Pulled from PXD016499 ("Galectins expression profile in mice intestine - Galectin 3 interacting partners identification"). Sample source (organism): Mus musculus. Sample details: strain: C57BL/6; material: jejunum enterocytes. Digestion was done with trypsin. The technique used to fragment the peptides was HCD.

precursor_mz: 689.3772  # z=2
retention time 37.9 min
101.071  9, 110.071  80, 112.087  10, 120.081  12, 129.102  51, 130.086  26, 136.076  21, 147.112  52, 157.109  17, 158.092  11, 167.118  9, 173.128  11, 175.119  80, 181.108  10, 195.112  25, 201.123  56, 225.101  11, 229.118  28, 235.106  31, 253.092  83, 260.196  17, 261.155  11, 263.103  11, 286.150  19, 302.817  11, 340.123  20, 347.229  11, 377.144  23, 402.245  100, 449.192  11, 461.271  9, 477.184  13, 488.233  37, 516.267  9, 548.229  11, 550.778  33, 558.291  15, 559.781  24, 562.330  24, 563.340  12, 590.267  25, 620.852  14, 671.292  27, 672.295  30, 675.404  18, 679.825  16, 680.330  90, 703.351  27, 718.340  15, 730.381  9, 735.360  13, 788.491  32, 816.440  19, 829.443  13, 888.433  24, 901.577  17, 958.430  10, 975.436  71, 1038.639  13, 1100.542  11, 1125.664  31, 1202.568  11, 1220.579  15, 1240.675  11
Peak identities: 110.07 (H immonium) | 129.10 (y_1-H2O) | 130.09 (y_1-NH3) | 147.11 (y_1) | 225.10 (a_2) | 253.09 (b_2) | 260.20 (y_2) | 340.12 (b_3) | 347.23 (y_3) | 449.19 (a_4) | 461.27 (y_4) | 477.18 (b_4) | 516.27 (b_9 2+) | 550.78 (b_10-H2O 2+) | 559.78 (b_10 2+) | 562.33 (y_5) | 563.34 (y_10 2+) | 590.27 (b_5) | 620.85 (y_11 2+) | 675.40 (y_6) | 703.35 (b_6) | 788.49 (y_7) | 816.44 (b_7) | 901.58 (y_8) | 1038.64 (y_9) | 1100.54 (b_10-H2O) | 1125.66 (y_10) | 1240.68 (y_11)
Proposed peptides:
1. HDSHLLITNSIK (prob. 0.99)
Mods: none
Theoretical neutral mass: 1376.7412 Da
Mass error: -1.0 ppm
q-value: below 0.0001
Organism: Mus musculus
Measured neutral mass: 1376.740 Da
Likely interfering peptide: RMMEVAAADVQR/2 at m/z 688.84, with 175.12 (y_1) | 402.25 (y_3) | 548.23 (b_4) | 718.34 (b_6) | 730.38 (y_7) | 975.44 (b_9) | 1202.57 (b_11) | 1220.58 (y_11)